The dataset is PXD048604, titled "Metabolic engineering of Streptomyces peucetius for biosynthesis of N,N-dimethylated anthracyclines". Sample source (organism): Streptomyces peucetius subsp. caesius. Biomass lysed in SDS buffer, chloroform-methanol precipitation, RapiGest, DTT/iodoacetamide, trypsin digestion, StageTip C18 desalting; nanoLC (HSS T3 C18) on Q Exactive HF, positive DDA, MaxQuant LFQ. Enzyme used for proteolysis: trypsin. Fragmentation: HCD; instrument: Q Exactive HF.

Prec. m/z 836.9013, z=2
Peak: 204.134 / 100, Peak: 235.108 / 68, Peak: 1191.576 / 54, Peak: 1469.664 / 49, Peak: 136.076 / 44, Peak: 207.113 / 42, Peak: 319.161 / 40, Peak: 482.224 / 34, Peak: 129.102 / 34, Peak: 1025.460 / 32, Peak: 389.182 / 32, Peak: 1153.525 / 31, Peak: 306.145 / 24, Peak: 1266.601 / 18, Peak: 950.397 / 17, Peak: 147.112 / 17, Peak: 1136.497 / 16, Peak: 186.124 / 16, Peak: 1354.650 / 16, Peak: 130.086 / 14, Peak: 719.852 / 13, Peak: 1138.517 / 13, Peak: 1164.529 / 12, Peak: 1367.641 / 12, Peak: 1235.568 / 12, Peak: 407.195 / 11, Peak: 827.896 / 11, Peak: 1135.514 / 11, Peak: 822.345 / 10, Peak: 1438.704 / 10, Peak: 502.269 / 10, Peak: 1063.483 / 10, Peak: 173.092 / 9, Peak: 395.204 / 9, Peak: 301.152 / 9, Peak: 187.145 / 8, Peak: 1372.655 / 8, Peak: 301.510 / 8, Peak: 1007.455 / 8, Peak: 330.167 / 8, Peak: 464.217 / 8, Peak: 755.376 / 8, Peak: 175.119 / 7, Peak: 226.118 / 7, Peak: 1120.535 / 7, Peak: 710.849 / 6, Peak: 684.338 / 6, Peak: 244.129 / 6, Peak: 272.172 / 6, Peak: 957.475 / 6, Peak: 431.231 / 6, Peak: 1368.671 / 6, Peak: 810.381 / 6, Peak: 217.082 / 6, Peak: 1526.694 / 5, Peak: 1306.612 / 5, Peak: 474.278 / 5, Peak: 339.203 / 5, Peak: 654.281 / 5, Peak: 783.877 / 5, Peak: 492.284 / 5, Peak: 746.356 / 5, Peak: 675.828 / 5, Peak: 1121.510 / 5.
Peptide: YAATIQSQRGDYN[Deamidated]GK
Reliability: secure
Modifications: deamidation on N13
Elemental formula: C71H109N21O26
Error: +1.7 ppm
Organism: Streptomyces peucetius
Stretches of unproven order: S7-Q8, G10-D11
Peaks accounted for: y1 +K = 147.11, y2 +G = 204.13, y3 +N[Deamidated] = 319.16, y4 +Y = 482.22, y6 +GD = 654.28, y7 +R = 810.38, y9 +SQ = 1025.46, y10 +Q = 1153.53, y11 +I = 1266.60, y12 +T = 1367.64, y12²⁺ = 684.34, y13 +A = 1438.70, y13²⁺ = 719.85, y14²⁺ +A = 755.38, b2 +YA = 235.11, b3 +A = 306.15, b4 +T = 407.20, b11 = 1191.58, b12 +Y = 1354.65, b13 +N[Deamidated] = 1469.66, b14 +G = 1526.69, y1-H2O = 129.10, y1-NH3 = 130.09, y2-H2O = 186.12, y3-H2O = 301.15, y4-H2O = 464.22, y9-H2O = 1007.46, y10-H2O = 1135.51, y10-NH3 = 1136.50, y12-NH3²⁺ = 675.83, y13-H2O²⁺ = 710.85, y14-H2O²⁺ = 746.36, b4-H2O = 389.18, b5-H2O = 502.27, a2 = 207.11, prec-H2O²⁺ = 827.90, internal AT = 173.09, internal AAT-H2O = 226.12, internal AAT = 244.13, Imm-Y = 136.08